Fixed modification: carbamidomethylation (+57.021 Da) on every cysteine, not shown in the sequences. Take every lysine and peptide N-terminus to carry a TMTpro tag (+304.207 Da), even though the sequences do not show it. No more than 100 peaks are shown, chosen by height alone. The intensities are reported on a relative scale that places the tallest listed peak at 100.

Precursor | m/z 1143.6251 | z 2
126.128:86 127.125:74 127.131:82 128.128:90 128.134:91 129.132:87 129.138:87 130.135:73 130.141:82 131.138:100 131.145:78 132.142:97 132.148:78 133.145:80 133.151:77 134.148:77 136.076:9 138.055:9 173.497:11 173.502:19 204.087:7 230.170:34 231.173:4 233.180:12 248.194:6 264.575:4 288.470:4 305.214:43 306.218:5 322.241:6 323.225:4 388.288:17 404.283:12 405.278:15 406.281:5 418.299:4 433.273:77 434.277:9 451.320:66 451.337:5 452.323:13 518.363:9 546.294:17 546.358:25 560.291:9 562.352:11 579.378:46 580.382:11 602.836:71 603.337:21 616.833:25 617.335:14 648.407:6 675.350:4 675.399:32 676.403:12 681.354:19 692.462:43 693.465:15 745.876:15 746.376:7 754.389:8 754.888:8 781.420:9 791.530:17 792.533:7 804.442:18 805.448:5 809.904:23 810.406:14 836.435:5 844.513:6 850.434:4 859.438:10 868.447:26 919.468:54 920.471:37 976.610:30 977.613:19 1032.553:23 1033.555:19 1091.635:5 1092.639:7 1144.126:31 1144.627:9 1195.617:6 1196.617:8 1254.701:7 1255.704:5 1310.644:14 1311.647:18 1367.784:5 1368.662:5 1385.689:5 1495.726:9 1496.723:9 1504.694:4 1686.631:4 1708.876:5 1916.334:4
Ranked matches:
#1 QLEEDLYDGQVLQK (confidence 0.99)
Calculated mass: 2285.2400 Da | Mass error: -1.9 ppm | Bond coverage: 12 of 13 | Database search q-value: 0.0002 | Observed mass: 2285.236 Da
Interpreted peaks: y1 = 451.320, y2 = 579.378, y3 = 692.462, y4 = 791.530, y6 = 976.610, y7 = 1091.635, y8 = 1254.701, y9 = 1367.784, b1 = 433.273, b2 = 546.358, b3 = 675.399, b4 = 804.442, b5 = 919.468, b6 = 1032.553, b7 = 1195.617, b8 = 1310.644, b10 = 1495.726, y2-NH3 = 562.352, a1 = 405.278, a2 = 518.363, immonium Y = 136.076, whole tag = 305.214, tag reporter = 126.128, tag reporter = 127.125, tag reporter = 127.131, tag reporter = 128.128, tag reporter = 128.134, tag reporter = 129.132, tag reporter = 129.138, tag reporter = 130.135, tag reporter = 130.141, tag reporter = 131.138, tag reporter = 131.145, tag reporter = 132.142, tag reporter = 132.148, tag reporter = 133.145, tag reporter = 133.151, tag reporter = 134.148, whole tag M+1 = 306.218, a1 M+1 = 406.281, b1 M+1 = 434.277, y1 M+1 = 452.323, y2 M+1 = 580.382, b3 M+1 = 676.403, y3 M+1 = 693.465, y4 M+1 = 792.533, b4 M+1 = 805.448, b5 M+1 = 920.471, y6 M+1 = 977.613, b6 M+1 = 1033.555, y7 M+1 = 1092.639, y8 M+1 = 1255.704, b8 M+1 = 1311.647, b10 M+1 = 1496.723

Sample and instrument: Sample species: Rattus norvegicus. Sample details: material: whole brain. Proteins were cut into peptides with trypsin. Fragmentation by HCD; spectra measured on Orbitrap Fusion.